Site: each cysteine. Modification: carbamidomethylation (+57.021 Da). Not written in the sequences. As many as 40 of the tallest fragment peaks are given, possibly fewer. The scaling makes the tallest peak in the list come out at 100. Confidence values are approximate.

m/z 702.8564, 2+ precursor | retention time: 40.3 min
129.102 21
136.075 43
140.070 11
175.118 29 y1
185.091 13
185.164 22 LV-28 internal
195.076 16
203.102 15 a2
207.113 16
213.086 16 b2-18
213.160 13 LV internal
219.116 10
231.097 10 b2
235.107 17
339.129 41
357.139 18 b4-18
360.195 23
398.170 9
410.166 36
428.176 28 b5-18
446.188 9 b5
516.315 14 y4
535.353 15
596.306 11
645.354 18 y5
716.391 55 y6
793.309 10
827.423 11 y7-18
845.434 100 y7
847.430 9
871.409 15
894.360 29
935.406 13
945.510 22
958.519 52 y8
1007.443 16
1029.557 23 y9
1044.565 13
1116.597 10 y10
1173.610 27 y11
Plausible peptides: {"ETGSAIEAEELVR via the M+1 peak": 0.90}
Modified residues: none; Calculated monoisotopic mass: 1402.6940 Da; Matched intensity: 53%; Neutral mass: 1403.698 Da (M+1 peak); Stretches of unproven order: E1-T2, E10-V12

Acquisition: Sampled organism(s): Mus musculus. Conditions of this sample: medium: heavy lysine (13C6-lysine) diet. The proteins had been digested by trypsin. Which instrument and fragmentation? Q Exactive and HCD.